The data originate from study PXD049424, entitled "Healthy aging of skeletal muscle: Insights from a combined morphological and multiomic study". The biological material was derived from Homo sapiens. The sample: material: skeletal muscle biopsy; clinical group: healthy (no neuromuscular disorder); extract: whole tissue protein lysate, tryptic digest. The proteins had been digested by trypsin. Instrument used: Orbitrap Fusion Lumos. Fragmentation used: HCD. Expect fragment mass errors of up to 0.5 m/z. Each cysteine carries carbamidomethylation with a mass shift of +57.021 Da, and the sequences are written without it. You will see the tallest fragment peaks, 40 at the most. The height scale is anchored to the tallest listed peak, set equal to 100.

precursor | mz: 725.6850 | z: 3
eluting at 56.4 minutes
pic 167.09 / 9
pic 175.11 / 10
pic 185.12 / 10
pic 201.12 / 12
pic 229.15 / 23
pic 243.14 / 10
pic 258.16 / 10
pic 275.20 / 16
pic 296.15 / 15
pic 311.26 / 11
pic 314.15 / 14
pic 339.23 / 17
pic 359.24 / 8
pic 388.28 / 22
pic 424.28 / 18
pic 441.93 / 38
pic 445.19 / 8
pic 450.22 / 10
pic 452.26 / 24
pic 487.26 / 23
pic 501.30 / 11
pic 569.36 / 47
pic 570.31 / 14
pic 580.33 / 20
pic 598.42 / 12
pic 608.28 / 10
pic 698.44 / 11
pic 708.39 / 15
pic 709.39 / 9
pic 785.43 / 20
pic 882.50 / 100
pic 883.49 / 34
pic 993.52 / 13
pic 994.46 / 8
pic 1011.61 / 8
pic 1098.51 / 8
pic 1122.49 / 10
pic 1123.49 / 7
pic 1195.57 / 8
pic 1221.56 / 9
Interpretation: AMNQYGLSDPSEPSEPIALR
Confidence: almost certain
Chemical formula: C93H147N25O33S
Monoisotopic mass: 2174.0314 Da
Precursor error: +0.8 ppm
Intensity explained: 54%
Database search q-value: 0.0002
From protein: Myomesin-3 (MYOM3, Q5VTT5)
Measured neutral mass: 2174.033 Da
Matched peaks: 175.11 y1 +R | 359.24 y3 +AL | 569.36 y5 +PI | 698.44 y6 +E | 785.43 y7 +S | 882.50 y8 +P | 441.93 y8^2+ | 1011.61 y9 +E | 1098.51 y10 +S | 1195.57 y11 +P | 598.42 y11^2+ | 445.19 b4 | 608.28 b5 +Y | 993.52 y9-H2O | 185.12 b2-H2O | 570.31 y5 iso1 | 883.49 y8 iso1 | 994.46 y9-H2O iso1